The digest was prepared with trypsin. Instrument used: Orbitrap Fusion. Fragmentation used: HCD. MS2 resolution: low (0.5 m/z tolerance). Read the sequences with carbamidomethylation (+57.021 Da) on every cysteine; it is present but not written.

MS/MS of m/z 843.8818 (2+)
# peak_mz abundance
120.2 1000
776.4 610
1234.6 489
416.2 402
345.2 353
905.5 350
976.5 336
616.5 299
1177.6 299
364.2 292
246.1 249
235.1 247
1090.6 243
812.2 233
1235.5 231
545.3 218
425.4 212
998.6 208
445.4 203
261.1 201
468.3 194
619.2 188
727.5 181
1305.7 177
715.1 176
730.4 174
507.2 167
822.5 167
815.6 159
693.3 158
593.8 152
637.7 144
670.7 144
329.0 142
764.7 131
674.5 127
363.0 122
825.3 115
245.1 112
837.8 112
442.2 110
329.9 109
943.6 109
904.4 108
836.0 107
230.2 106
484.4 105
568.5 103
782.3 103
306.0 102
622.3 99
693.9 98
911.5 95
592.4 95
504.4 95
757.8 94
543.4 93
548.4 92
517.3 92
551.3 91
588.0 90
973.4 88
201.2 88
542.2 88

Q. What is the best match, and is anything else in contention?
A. FSFAGSNAECAEAVAR (0.99)

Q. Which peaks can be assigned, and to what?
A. b2 at 235.1, y2 at 246.1, y3 at 345.2, b3-H2O at 364.2, y4 at 416.2, a4 at 425.4, y5 at 545.3, y6 at 616.5, b7-H2O at 693.3, y7 at 776.4, b8 at 782.3, y8 at 905.5, b9 at 911.5, y9 at 976.5, y10 at 1090.6, y11 at 1177.6, y12 at 1234.6, y12 isotope at 1235.5, y13 at 1305.7

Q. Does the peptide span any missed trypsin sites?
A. None were missed.

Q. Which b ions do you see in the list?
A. b2, b8 and b9.